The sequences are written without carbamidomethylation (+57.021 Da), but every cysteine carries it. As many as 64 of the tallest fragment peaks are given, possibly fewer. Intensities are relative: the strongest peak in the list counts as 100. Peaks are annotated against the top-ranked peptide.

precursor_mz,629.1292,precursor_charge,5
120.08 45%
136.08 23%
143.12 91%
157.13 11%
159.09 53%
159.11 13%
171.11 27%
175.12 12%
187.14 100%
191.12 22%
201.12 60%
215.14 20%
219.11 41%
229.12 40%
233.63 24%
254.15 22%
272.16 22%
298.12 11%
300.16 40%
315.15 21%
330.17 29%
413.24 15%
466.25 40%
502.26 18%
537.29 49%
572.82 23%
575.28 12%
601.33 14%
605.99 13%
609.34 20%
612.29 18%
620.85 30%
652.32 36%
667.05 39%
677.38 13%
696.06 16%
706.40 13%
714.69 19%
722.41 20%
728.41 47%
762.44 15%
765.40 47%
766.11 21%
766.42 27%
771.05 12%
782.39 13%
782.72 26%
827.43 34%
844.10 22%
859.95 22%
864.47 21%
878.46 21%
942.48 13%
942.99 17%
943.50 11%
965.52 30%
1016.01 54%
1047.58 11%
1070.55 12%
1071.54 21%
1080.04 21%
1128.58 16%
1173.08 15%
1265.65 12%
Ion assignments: y1 +R (175.12); y4 +PGH (466.25); y4²⁺ (233.63); y5 +A (537.29); y6 +D (652.32); y7 +I (765.40); y8 +V (864.47); y9 +T (965.52); y10 +Y (1128.58); y11 +H (1265.65); y14²⁺ +PKY (827.43); y16²⁺ +ET (942.48); y17²⁺ +F (1016.01); y18²⁺ +Q (1080.04); y19²⁺ +W (1173.08); y19³⁺ (782.39); b2 +GI (171.11); b3 +T (272.16); b3-H2O (254.15); a2 (143.12); internal-IT-CO (187.14); internal-TV (201.12); internal-IT (215.14); internal-ID (229.12); internal-DIA (300.16); internal-WQ (315.15); internal-TID (330.17); internal-IDIA (413.24); Imm-F (120.08); Imm-Y (136.08); Imm-W (159.09); y19³⁺ iso1 (782.72); y16²⁺ iso1 (942.99)
Assignment: GITIDIALWQFETPKYHYTVIDAPGHR
Certainty: 99%
Modified residues: none
Error: +0.4 ppm
Share of listed intensity explained: 64%
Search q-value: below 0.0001
Source protein: Elongation factor 1-alpha (TGME49_286420, A0A125YKL3)
Position in protein: 70-96
Neutral mass: 3140.610 Da

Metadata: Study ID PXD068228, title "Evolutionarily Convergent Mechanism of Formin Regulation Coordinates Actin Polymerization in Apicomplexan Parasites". Organism: Toxoplasma gondii ME49. Experimental condition: strain: ME49; extract: in-gel tryptic digest. Proteins were digested with trypsin. Spectra were acquired on Orbitrap Eclipse.